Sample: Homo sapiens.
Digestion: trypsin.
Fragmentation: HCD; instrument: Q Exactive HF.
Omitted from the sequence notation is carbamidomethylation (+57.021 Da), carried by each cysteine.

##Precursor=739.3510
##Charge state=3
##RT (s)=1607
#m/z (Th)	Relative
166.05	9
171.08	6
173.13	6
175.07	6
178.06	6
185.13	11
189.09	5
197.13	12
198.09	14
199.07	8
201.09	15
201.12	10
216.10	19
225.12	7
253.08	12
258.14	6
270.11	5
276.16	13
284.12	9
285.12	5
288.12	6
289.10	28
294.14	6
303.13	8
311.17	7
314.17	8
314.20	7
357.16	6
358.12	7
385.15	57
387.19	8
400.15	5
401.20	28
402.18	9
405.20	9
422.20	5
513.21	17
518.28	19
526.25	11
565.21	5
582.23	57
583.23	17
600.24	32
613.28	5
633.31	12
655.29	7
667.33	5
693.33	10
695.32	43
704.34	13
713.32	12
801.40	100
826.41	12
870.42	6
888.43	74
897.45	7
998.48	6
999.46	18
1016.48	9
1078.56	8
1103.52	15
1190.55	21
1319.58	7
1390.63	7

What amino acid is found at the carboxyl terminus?
That is lysine (K).

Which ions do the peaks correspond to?
276.16 -> y2 +EK, 405.20 -> y3 +E, 518.28 -> y4 +L, 633.31 -> y5 +D, 704.34 -> y6 +A, 801.40 -> y7 +P, 401.20 -> y7^2, 888.43 -> y8 +S, 1016.48 -> y9 +Q, 1103.52 -> y10 +S, 1190.55 -> y11 +S, 1319.58 -> y12 +E, 1390.63 -> y13 +A, 225.12 -> b2 +(pyro)-QI, 385.15 -> b3 +C, 513.21 -> b4 +Q, 600.24 -> b5 +S, 713.32 -> b6 +I, 826.41 -> b7 +L, 897.45 -> b8 +A, 258.14 -> y2-H2O, 387.19 -> y3-H2O, 870.42 -> y8-H2O, 998.48 -> y9-H2O, 999.46 -> y9-NH3, 582.23 -> b5-H2O, 695.32 -> b6-H2O, 197.13 -> a2, 357.16 -> a3, 173.13 -> internal SI-CO, 175.07 -> internal SS, 185.13 -> internal LA, 198.09 -> internal QS-H2O, 201.09 -> internal AE, 201.12 -> internal SI, 216.10 -> internal QS, 270.11 -> internal AES-H2O, 284.12 -> internal PAD, 285.12 -> internal SSQ-H2O, 288.12 -> internal AES, 289.10 -> internal CQ, 303.13 -> internal SSQ, 314.17 -> internal LAE, 314.20 -> internal SIL, 402.18 -> internal ICQ, 526.25 -> internal PADLE, 655.29 -> internal PADLEE

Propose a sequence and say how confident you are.
(pyro)-QICQSILAESSQSPADLEEK [high]

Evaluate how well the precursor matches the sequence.
The deviation from the calculated m/z of 739.3511 is -0.1 ppm.

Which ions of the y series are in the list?
y2, y3, y4, y5, y6, y7, y8, y9, y10, y11, y12 and y13.